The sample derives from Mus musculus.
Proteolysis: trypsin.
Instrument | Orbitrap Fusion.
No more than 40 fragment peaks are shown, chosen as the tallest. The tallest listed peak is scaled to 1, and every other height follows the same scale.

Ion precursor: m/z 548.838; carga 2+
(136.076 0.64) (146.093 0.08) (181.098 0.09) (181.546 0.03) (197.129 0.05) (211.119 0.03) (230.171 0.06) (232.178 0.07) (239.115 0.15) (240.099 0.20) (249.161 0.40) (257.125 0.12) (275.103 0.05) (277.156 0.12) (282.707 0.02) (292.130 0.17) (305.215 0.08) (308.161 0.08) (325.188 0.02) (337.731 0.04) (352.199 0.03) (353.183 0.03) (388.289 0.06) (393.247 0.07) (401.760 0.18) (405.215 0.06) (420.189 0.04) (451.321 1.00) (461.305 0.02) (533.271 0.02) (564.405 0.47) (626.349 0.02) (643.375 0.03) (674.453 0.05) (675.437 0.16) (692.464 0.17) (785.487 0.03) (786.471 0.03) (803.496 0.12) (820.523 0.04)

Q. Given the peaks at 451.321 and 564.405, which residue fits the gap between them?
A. It works out to 113.084, which fits leucine or isoleucine (L/I) (residue mass 113.084).

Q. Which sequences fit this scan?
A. LYGAQIK[+304.2071] [90%]

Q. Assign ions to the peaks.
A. 136.076 = Imm-Y, 249.161 = a2, 257.125 = internal GAQ, 277.156 = b2, 292.130 = internal YGA, 305.215 = intact tag, 405.215 = b4, 420.189 = internal YGAQ, 451.321 = y1, 533.271 = b5, 564.405 = y2, 674.453 = y3-H2O, 675.437 = y3-NH3, 692.464 = y3, 803.496 = y5-NH3, 820.523 = y5

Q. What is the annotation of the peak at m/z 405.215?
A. The identity of the m/z 405.215 peak is b4: the first 4 residues (LYGA), charge 1+.

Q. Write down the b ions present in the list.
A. b2, b4 and b5.

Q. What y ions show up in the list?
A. y1, y2, y3 and y5.